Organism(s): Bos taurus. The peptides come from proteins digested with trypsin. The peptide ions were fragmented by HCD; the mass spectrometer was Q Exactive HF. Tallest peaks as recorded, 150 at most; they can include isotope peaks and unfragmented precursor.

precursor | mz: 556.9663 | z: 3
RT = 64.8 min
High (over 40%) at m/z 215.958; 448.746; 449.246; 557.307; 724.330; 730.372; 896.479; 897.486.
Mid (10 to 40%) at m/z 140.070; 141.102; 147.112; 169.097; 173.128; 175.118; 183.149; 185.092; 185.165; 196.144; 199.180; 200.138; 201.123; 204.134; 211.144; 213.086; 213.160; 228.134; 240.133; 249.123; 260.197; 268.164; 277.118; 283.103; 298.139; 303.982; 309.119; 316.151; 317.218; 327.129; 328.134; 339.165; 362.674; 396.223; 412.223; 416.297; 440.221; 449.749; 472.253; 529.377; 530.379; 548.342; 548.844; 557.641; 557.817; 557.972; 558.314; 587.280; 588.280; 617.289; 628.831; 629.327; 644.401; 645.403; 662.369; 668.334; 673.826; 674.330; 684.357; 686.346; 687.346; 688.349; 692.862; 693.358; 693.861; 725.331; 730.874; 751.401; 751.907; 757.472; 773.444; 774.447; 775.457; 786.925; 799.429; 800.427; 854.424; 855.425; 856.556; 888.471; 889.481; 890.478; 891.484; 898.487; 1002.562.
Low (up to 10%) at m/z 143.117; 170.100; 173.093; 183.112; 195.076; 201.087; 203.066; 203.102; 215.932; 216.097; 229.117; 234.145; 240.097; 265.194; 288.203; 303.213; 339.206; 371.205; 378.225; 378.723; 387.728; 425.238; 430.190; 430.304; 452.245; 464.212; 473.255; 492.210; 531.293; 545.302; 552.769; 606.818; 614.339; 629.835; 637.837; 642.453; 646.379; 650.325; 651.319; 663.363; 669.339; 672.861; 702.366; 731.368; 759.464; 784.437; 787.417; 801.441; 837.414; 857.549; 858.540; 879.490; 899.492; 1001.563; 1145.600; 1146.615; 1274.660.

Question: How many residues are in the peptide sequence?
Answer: Number of residues: 15.

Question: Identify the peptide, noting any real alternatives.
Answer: PAVQQGSLDEDLIRK
Estimated confidence: firm
Not ruled out: none in contention

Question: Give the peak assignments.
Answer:
* 141.102 = a2
* 147.112 = y1
* 169.097 = b2
* 170.100 = b2 isotope
* 200.138 = y3-NH3 2+
* 265.194 = y4 2+
* 268.164 = b3
* 303.213 = y2
* 378.225 = y6-H2O 2+
* 378.723 = y6-H2O 2+ isotope
* 396.223 = b4
* 416.297 = y3
* 529.377 = y4
* 530.379 = y4 isotope
* 628.831 = y11-NH3 2+
* 629.327 = y11-NH3 2+ isotope
* 644.401 = y5
* 650.325 = b7-H2O
* 668.334 = b7
* 669.339 = b7 isotope
* 692.862 = y12-NH3 2+
* 773.444 = y6
* 888.471 = y7
* 1001.563 = y8
* 1145.600 = y10

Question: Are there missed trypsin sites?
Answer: Number missed: 1, directly after R14.

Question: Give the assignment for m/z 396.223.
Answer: Peak at m/z 396.223, assigned b4: the first 4 residues (PAVQ), charge 1+.

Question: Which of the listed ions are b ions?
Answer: b2, b3, b4 and b7.